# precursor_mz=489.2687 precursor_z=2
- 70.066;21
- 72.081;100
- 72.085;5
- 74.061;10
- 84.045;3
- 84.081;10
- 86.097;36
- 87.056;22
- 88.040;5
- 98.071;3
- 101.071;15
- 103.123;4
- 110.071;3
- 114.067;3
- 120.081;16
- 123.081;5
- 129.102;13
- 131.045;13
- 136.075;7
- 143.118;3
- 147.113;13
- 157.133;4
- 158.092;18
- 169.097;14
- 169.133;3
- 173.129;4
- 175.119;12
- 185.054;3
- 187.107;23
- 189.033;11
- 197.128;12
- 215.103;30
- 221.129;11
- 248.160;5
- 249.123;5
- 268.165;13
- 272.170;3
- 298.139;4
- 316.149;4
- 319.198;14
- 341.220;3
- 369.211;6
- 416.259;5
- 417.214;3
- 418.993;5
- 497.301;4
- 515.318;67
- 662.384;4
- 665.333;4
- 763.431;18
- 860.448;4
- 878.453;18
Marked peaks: 147.11 -> y1 | 248.16 -> y2 | 319.20 -> y3 | 515.32 -> y5 | 662.38 -> y6 | 763.43 -> y7 | 878.45 -> y8 | 215.10 -> b2 | 316.15 -> b3 | 129.10 -> y1-18 | 497.30 -> y5-18 | 860.45 -> y8-18 | 298.14 -> b3-18 | 187.11 -> a2 | 169.13 -> int PV-28 | 197.13 -> int PV | 221.13 -> int TF-28 | 249.12 -> int TF | 268.17 -> int PVA | 369.21 -> int PVAT | 70.07 -> imm. P | 72.08 -> imm. V | 74.06 -> imm. T | 84.08 -> imm. K-17 | 88.04 -> imm. D | 120.08 -> imm. F
Leading candidate: VDTFPVATK - 0.99
Modified residues: none | Calculated mass: 976.5229 Da | Backbone bonds with an ion: 7 of 8 | Taxon: Chlamydomonas reinhardtii | Measured neutral mass: 976.523 Da

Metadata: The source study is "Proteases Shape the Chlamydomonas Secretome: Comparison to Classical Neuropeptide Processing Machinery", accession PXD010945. The sample analysed here came from Chlamydomonas reinhardtii. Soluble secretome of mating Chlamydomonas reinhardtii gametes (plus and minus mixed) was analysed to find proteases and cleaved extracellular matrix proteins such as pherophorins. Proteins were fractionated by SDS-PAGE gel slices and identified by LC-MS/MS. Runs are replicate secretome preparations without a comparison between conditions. The digest was prepared with trypsin. Mass spectrometer: Orbitrap Fusion.